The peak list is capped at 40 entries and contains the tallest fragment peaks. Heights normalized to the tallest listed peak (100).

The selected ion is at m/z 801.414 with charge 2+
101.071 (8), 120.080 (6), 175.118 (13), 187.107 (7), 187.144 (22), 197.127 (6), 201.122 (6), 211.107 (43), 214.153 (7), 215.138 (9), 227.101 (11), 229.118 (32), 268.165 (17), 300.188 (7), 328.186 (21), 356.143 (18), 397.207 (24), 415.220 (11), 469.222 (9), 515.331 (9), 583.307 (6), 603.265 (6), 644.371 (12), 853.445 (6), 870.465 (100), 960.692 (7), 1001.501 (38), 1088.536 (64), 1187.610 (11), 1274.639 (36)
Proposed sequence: (+42.01)-SVVSVSMPEELLNR - 0.99
Modifications: acetylation on the N-terminus; Elemental formula: C68H116N18O24S; Theoretical neutral mass: 1600.8131 Da; Bond coverage: 9 of 13; Protein: Putative nickel-responsive regulator (nikR, A0A558G1C1); Organism: Haloferax volcanii; Order not fixed by the main ion series: S1-V2, P8-E9, L11-N13
What each peak is:
175.118: y1
187.107: internal VS
201.122: a2
211.107: b2-H2O
227.101: internal PE
229.118: b2
300.188: a3
328.186: b3
356.143: internal PEE
397.207: b4-H2O
415.220: b4
515.331: y4
583.307: b6-H2O
644.371: y5
853.445: y7-NH3
870.465: y7
1001.501: y8
1088.536: y9
1187.610: y10
1274.639: y11

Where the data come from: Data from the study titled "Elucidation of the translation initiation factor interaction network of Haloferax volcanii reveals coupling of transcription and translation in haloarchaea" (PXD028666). Derived from Haloferax volcanii. The sample: material: cytoplasmic extract, nickel affinity eluate; extract: His6-tag co-affinity isolation, tryptic digest. Proteolytic enzyme: trypsin. Setup: LTQ Orbitrap Velos, HCD.